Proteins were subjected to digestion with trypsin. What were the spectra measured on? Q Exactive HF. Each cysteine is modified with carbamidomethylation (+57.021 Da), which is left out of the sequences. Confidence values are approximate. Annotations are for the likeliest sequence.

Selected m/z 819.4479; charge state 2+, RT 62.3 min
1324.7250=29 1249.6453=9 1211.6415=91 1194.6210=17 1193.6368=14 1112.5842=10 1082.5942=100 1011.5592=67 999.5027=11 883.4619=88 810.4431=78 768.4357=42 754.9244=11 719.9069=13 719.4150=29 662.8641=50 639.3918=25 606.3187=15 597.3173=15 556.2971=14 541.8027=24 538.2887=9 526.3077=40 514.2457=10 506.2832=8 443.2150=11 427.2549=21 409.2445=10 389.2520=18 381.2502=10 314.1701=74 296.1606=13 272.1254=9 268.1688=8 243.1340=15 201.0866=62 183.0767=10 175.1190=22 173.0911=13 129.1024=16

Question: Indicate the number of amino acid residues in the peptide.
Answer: Peptide length = 14 residues.

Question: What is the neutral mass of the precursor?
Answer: Result 1636.881 Da; calc: (m/z − 1.00728) × 2.

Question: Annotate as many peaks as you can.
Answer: 173.0911 = a2, 175.1190 = y1, 183.0767 = b2-H2O, 201.0866 = b2, 243.1340 = internal-LE, 296.1606 = b3-H2O, 314.1701 = b3, 389.2520 = y3, 409.2445 = b4-H2O, 427.2549 = b4, 506.2832 = y8²⁺, 526.3077 = y4, 538.2887 = b5-H2O, 541.8027 = y9²⁺, 556.2971 = b5, 597.3173 = y10-H2O²⁺, 606.3187 = y10²⁺, 639.3918 = y5, 662.8641 = y11²⁺, 754.9244 = y13²⁺, 768.4357 = y6, 810.4431 = precursor-H2O²⁺, 883.4619 = y7, 999.5027 = b9, 1011.5592 = y8, 1082.5942 = y9, 1112.5842 = b10, 1193.6368 = y10-H2O, 1194.6210 = y10-NH3, 1211.6415 = y10, 1249.6453 = b11, 1324.7250 = y11

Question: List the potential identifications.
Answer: EALLEAKDEIHTLR
Probability correct: 99%